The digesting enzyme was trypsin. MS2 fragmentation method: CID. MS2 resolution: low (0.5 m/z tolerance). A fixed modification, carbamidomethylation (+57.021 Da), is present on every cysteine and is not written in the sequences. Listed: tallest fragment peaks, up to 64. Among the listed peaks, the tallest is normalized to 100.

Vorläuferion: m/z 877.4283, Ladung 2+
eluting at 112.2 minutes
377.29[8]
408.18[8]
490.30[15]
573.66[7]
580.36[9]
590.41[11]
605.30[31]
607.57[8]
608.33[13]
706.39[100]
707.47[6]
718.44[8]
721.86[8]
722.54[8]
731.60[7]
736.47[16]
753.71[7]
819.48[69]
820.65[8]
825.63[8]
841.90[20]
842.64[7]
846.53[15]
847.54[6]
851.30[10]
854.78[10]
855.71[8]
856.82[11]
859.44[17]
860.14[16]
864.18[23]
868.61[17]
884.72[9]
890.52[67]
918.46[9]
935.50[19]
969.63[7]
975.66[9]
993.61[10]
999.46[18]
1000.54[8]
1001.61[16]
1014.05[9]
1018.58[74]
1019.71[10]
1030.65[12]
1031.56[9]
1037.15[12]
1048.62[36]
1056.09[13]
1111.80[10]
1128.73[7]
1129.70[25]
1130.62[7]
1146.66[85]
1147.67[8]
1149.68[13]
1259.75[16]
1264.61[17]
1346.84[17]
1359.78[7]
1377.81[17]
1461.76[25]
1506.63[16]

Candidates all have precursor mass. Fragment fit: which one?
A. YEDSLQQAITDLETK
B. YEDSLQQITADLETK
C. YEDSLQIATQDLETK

Choice A, YEDSLQQAITDLETK. For the b and y ions, the match counts are 23 for A, 19 for B and 17 for C.

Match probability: 0.99
Peak assignments: y6+ 706.39; y10+ 1146.66; y9+ 1018.58; y7+ 819.48; y8+ 890.52; b9+ 1048.62; y5+ 605.30; y13+ 1461.76; b8+ 935.50; parent-H2O++ 868.61; b11+ 1264.61; b12+ 1377.81; y12+ 1346.84; b6+ 736.47; y11+ 1259.75; b13+ 1506.63; y4+ 490.30; b10+ 1149.68; b5+ 608.33; y9+ M+1 1019.71; a5+ 580.36; b8-NH3+ 918.46; y3+ 377.29; b3+ 408.18; y10+ M+1 1147.67; y7+ M+1 820.65; y10++ 573.66; y13++ 731.60; y10-H2O+ 1128.73; b12-H2O+ 1359.78; y6+ M+1 707.47